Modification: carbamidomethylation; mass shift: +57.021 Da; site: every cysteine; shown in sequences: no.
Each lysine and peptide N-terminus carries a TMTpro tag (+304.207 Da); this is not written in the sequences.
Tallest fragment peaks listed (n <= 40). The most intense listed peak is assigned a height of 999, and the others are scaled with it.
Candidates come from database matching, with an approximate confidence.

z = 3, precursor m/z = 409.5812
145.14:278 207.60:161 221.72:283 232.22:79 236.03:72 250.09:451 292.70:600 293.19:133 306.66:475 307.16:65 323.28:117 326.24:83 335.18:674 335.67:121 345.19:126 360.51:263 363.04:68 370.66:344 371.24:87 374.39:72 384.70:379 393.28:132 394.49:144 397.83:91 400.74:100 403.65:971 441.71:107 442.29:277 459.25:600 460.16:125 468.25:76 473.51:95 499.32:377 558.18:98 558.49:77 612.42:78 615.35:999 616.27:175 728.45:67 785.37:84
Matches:
#1 HGLGVNLGR | very high
Mods: only the fixed ones | Mass error: +0.1 ppm | Bond coverage: 7 of 8 | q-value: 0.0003
Annotated peaks: 221.72 b1++ or y4-NH3++; 232.22 y2; 250.09 b2++; 306.66 b3++; 326.24 b4-H2O++; 335.18 b4++; 345.19 y3; 384.70 b5++; 393.28 y8++; 403.65 precursor-H2O+++; 441.71 b6++; 442.29 b1; 459.25 y4; 460.16 y4 isotope; 499.32 b2; 558.18 y5; 612.42 b3; 615.35 y6; 616.27 y6 isotope; 728.45 y7; 785.37 y8

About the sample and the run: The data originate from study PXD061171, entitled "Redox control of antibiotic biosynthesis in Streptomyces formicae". Sample origin: Streptomyces formicae. Digestion was done with trypsin. Mass spectrometer: Orbitrap Eclipse. Fragmentation method: CID. Fragment m/z values are accurate only to about 0.5.